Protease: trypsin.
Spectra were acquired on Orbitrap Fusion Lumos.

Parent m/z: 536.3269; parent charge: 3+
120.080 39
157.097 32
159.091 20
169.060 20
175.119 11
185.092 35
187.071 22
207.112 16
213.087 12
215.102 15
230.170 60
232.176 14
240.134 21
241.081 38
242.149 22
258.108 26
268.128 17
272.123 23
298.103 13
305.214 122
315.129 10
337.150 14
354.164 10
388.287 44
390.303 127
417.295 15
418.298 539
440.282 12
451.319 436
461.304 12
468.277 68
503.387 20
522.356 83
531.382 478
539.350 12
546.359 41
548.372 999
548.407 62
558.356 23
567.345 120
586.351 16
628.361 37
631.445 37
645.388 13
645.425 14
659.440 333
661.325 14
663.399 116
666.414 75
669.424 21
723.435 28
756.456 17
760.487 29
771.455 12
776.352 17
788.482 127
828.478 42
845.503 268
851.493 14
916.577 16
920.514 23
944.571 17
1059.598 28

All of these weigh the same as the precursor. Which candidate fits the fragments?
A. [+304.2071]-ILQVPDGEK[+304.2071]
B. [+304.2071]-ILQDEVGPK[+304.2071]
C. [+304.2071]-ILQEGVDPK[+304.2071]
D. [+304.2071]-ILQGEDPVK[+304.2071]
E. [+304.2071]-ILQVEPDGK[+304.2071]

Answer: C ([+304.2071]-ILQEGVDPK[+304.2071]).

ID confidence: 99%
Interpreted peaks: 157.097 is int GV; 169.060 is int EG-H2O; 185.092 is int DP-CO; 187.071 is int EG; 213.087 is int DP; 215.102 is int VD; 242.149 is int LQ; 258.108 is int QE; 272.123 is int GVD; 305.214 is whole tag; 315.129 is int QEG; 390.303 is a1; 418.298 is b1; 451.319 is y1; 503.387 is a2; 531.382 is b2; 548.372 is y2; 631.445 is a3; 645.388 is y3-H2O; 659.440 is b3; 663.399 is y3; 760.487 is a4; 771.455 is b4-NH3; 788.482 is b4; 828.478 is b5-NH3; 845.503 is b5; 916.577 is a6; 944.571 is b6; 1059.598 is b7